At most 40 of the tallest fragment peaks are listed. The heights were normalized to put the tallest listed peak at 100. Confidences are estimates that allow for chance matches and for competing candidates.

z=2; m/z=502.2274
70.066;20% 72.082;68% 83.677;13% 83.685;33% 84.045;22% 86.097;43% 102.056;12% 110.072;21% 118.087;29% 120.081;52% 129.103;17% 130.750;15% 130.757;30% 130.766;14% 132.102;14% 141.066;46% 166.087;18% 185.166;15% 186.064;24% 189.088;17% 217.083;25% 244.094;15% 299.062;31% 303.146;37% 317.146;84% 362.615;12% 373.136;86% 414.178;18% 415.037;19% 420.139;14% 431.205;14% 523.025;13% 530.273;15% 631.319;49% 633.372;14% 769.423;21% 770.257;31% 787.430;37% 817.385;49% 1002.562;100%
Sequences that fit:
* GEGETVQHF: 99%
Elemental formula: C43H62N12O16
Calculated monoisotopic mass: 1002.4407 Da
Precursor error: -0.4 ppm
Intensity explained: 39%
Backbone bonds with an ion: 7 of 8
Source protein: Zinc finger and BTB domain-containing protein 10 (ZBTB10, Q96DT7)
Position in protein: 226-234
Organism: Homo sapiens
Peak identities: 72.082 [imm. V]; 84.045 [imm. E-18]; 102.056 [imm. E]; 110.072 [imm. H]; 120.081 [imm. F]; 166.087 [y1]; 244.094 [b3]; 303.146 [y2]; 373.136 [b4]; 414.178 [y3-17]; 431.205 [y3]; 530.273 [y4]; 631.319 [y5]; 817.385 [y7]

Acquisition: Species of origin: Homo sapiens. Experimental condition: material: xenograft tumor from NSG mouse; clinical group: acute myeloid leukemia; extract: MHC class I peptides. Protease: none. The instrument used was Q Exactive HF.